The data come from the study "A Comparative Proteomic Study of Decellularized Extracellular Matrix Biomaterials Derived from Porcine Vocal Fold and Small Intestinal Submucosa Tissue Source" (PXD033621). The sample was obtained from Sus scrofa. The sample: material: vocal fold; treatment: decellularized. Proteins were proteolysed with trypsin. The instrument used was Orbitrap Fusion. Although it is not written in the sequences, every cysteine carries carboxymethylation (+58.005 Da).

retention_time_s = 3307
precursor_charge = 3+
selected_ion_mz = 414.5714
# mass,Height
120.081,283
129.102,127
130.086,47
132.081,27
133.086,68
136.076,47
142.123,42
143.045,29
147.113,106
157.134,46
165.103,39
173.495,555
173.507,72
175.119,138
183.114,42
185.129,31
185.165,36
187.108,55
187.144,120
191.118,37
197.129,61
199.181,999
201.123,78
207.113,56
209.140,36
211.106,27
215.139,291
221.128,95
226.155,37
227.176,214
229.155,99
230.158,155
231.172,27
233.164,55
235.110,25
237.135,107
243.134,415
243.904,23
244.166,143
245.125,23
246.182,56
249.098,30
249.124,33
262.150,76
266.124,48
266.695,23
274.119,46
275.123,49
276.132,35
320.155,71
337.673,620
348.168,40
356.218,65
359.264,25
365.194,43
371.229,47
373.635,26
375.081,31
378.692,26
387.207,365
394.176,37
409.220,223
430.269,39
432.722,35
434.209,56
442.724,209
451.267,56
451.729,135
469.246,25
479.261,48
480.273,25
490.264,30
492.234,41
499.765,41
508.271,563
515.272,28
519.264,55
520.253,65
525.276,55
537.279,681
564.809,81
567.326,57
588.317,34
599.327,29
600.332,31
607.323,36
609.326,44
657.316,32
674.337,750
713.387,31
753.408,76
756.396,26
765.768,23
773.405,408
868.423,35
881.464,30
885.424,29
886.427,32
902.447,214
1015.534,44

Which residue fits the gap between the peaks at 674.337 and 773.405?
The gap comes to 99.068. The residue that fits is valine (V), residue mass 99.068.

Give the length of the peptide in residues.
Number of residues: 10.

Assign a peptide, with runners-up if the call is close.
1) LILEVHQFSR 99%

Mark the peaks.
F immonium (120.08), y_1 (175.12), a_2 (199.18), FS-CO internal (207.11), VH-CO internal (209.14), LE-CO internal (215.14), b_2 (227.18), FS internal (235.11), VH internal (237.14), LE internal (243.13), y_2-NH3 (245.13), y_2 (262.15), HQ internal (266.12), QF internal (276.13), y_5++ (337.67), ILE internal (356.22), VHQ internal (365.19), y_6-NH3++ (378.69), y_6++ (387.21), y_3 (409.22), y_7-H2O++ (442.72), y_7++ (451.73), LEVH internal (479.26), y_8++ (508.27), y_4-H2O (519.26), y_4-NH3 (520.25), y_4 (537.28), y_9++ (564.81), y_5-NH3 (657.32), y_5 (674.34), y_6 (773.41), y_7-NH3 (885.42), y_7-NH3 isotope (886.43), y_7 (902.45), y_8 (1015.53)

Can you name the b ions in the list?
b2.